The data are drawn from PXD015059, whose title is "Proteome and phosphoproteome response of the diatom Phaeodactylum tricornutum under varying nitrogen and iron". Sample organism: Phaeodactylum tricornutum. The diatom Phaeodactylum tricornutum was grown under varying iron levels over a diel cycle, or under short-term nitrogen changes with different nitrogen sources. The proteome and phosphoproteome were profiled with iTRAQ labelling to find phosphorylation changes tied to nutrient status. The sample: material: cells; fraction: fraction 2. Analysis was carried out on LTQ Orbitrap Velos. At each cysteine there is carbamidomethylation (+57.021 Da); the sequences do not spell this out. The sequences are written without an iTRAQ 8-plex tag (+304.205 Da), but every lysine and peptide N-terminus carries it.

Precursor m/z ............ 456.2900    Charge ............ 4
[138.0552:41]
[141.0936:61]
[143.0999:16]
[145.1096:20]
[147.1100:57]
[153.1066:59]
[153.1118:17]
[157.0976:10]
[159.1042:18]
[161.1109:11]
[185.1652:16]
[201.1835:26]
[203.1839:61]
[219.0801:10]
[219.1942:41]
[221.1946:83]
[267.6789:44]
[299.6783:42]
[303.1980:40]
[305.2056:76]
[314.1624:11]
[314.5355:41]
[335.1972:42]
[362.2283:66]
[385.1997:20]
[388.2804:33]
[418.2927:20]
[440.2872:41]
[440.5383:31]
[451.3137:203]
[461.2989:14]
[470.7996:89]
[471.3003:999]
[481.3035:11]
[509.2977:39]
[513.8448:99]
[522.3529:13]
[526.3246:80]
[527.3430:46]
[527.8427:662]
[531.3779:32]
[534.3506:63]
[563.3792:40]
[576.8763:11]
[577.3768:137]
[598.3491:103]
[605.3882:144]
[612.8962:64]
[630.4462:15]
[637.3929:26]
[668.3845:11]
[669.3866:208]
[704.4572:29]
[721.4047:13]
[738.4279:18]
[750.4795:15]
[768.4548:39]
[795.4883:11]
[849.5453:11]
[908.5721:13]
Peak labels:
mz,ion
219.0801,internal-AM[Oxidation]
267.6789,y(2)-CH4SO 2+
299.6783,y(2) 2+
303.1980,y(3)-CH4SO 2+
305.2056,whole tag
335.1972,y(3) 2+
362.2283,b(1)
440.2872,precursor-CH4SO 4+
440.5383,precursor-CH4SO 4+ M+1
451.3137,y(1)
471.3003,b(3) 2+
481.3035,a(2)
509.2977,b(2)
527.8427,b(4) 2+
534.3506,y(2)-CH4SO
577.3768,b(5) 2+
598.3491,y(2)
605.3882,y(3)-CH4SO
612.8962,b(6) 2+
669.3866,y(3)
704.4572,y(4)-CH4SO
768.4548,y(4)
Candidate: GFKLVAM[Oxidation]K
Confidence in the match: 99%
Other contenders: n/a
Chemical formula: C63[13C]21H144N19[15N]3O19S
Calculated monoisotopic mass: 1821.1314 Da
Bond coverage: 7 of 7
Neutral mass: 1821.131 Da
Order not shown by the fragments: none